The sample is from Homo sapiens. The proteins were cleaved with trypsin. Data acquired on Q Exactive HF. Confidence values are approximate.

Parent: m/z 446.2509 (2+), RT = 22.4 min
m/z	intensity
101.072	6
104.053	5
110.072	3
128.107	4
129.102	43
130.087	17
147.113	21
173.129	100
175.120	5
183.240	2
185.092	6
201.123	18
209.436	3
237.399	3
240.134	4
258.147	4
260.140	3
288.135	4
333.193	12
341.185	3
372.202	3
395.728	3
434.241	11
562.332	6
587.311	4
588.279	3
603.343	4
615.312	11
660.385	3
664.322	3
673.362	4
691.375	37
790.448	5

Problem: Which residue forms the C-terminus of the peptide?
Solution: The residue is lysine (K).

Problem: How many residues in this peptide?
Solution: Its length is 7 residues.

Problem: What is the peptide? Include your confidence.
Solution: TVEKTWK
Confidence: almost certain
Lower-ranked matches: none

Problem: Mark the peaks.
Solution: {"y1": 147.113, "y2": 333.193, "y3": 434.241, "y4": 562.332, "y5": 691.375, "y6": 790.448, "y6++": 395.728, "b2": 201.123, "y1-H2O": 129.102, "y1-NH3": 130.087, "y5-H2O": 673.362, "a2": 173.129, "internal-EK-H2O": 240.134, "internal-EK": 258.147, "internal-TW-CO": 260.140, "internal-TW": 288.135}

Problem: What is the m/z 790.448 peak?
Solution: The annotation at m/z 790.448 is y6, which stands for the last 6 residues (VEKTWK), charge 1+.

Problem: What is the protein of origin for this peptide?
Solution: Sulfide:quinone oxidoreductase, mitochondrial (SQOR, Q9Y6N5), residues 174 to 180 (not unique: other genes encoding it, 1).

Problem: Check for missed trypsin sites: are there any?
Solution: 1; cleavage was missed after K4.

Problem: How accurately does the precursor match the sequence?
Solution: Taking 446.2504 as the calculated m/z, the error equals +1.2 ppm.